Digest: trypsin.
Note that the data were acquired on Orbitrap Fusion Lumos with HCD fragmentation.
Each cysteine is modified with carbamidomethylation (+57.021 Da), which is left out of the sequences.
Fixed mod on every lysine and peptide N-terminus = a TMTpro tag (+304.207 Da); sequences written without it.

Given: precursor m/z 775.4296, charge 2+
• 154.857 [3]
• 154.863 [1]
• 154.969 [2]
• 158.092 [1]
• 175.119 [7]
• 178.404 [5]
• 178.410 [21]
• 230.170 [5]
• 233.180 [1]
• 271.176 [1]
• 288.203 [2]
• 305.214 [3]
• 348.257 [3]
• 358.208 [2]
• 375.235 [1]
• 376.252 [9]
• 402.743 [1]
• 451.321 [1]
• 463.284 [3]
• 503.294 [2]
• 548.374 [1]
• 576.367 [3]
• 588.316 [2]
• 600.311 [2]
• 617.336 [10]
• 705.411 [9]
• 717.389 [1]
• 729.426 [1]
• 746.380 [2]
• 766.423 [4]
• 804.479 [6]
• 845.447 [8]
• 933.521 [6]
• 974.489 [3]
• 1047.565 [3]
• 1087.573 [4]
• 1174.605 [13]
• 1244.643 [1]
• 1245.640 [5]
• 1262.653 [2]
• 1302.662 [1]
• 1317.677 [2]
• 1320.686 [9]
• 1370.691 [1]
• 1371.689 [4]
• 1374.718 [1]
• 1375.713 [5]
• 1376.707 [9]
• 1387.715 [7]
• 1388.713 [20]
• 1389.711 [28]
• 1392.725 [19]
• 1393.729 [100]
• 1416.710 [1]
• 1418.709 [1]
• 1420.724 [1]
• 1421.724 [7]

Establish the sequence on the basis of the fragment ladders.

The precursor at m/z 775.4296 with charge 2+ has a neutral mass of 1548.845 Da.

y ions in order from the C-terminus, measured from water plus a proton (19.018):
y1 175.119: +156.101 = R
y2 288.203: +113.084 = L/I
y3 375.235: +87.032 = S
y4 503.294: +128.059 = Q
y5 617.336: +114.042 = N
y6 746.380: +129.044 = E
y7 845.447: +99.067 = V
y8 974.489: +129.042 = E
y9 1087.573: +113.084 = L/I
y10 1174.605: +87.032 = S
Gap between the last y ion and the whole peptide (MH+): 375.25 = A with the terminal +304.21

b series, N-terminal residue first, counted from a proton (1.007):
b1 376.252: +375.245 = A with the terminal +304.21
b2 463.284: +87.032 = S
b3 576.367: +113.083 = L/I
b4 705.411: +129.044 = E
b5 804.479: +99.068 = V
b6 933.521: +129.042 = E
b7 1047.565: +114.044 = N
b9 1262.653: +215.088 = possibly N + T, or Q + S (order not shown)
Step from the final b ion to the whole peptide (MH+ - H2O): 269.19 = possibly L/I + R (order not shown)

The peptide assignment is ASLEVENQSLR, for which the calculated mass is 1548.843 Da. Note that the steps do not separate L from I.

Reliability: 0.99
Explained peaks:
y1-17	158.092
y1	175.119
y2-17	271.176
y2	288.203
whole tag	305.214
a1	348.257
y3-17	358.208
y3	375.235
b1	376.252
b2	463.284
y4	503.294
a3	548.374
b3	576.367
y5-17	600.311
y5	617.336
b4	705.411
y6	746.380
p-18^2	766.423
b5	804.479
y7	845.447
b6	933.521
y8	974.489
b7	1047.565
y9	1087.573
y10	1174.605
b9-18	1244.643
b9	1262.653